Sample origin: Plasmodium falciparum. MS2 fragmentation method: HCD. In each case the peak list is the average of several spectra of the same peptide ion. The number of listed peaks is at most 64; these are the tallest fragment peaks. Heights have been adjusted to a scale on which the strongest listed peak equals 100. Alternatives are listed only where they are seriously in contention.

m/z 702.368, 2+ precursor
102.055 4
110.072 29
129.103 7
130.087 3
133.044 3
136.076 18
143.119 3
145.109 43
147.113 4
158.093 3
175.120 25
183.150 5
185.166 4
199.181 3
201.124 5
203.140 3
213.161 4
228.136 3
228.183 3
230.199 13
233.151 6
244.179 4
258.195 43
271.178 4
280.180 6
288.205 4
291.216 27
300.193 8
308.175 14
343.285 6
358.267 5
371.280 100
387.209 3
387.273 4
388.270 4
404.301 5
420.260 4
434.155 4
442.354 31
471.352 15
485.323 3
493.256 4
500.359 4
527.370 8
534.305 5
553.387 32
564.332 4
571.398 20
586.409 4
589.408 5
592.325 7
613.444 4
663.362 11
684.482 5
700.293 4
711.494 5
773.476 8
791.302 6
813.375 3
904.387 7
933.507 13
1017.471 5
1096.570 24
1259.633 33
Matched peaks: 133.04 C(cam) immonium, 136.08 Y immonium, 145.11 tag ion, 158.09 y(1)-17, 175.12 y(1), 271.18 y(2)-17, 280.18 a(1), 288.21 y(2), 308.18 b(1), 387.21 int(C(cam)LL), 387.27 y(3), 434.16 int(C(cam)C(cam)L), 500.36 y(4), 613.44 y(5), 773.48 y(6), 791.30 b(4), 904.39 b(5), 933.51 y(7), 1017.47 b(6), 1096.57 y(8)
Proposed peptides:
  (itraq4)-YYC(cam)C(cam)LLVLR (prob. 99%)
Chemical formula: C61[13C]3H102N15[15N]O15S2 | Theoretical neutral mass: 1402.7223 Da | Matched intensity: 29% | Bonds covered: 8 of 8